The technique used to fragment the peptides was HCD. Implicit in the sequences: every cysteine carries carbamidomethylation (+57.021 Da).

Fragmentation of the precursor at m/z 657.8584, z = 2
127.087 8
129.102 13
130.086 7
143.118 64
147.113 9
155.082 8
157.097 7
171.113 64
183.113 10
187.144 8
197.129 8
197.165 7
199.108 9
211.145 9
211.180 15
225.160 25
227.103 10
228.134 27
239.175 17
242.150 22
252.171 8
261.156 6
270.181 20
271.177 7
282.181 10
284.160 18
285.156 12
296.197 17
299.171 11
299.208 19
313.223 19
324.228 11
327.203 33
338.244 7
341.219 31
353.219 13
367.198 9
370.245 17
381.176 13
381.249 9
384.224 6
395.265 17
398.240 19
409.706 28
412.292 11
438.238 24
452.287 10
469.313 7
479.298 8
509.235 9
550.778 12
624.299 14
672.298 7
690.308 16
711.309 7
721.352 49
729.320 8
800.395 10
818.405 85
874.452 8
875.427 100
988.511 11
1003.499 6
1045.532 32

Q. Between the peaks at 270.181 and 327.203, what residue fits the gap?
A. The spacing comes out at 57.022. That corresponds to glycine (G), residue mass 57.021.

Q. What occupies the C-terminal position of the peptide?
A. The residue is lysine (K).

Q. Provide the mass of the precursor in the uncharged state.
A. Evaluating 2 × (m/z − 1.00728) gives 1313.702 Da.

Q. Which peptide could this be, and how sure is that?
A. AVVGLGPPGEAGYK
P(correct): 0.99

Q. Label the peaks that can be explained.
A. y9 = 875.427, y8 = 818.405, a2 = 143.118, b2 = 171.113, y7 = 721.352, b4 = 327.203, y11 = 1045.532, y8++ = 409.706, int(GLG) = 228.134, y4 = 438.238, b3 = 270.181, a4 = 299.208, y6 = 624.299, y1-H2O = 129.102, int(PPGE) = 381.176, y10 = 988.511, y8-H2O = 800.395, y3 = 367.198, int(PPGEAG) = 509.235, y1 = 147.113, int(GP) = 155.082, b3-H2O = 252.171, b6-H2O = 479.298, int(GP-CO) = 127.087, int(VG) = 157.097, y1-NH3 = 130.086

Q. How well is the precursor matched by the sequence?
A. A theoretical m/z of 657.8563 puts the error at +3.3 ppm.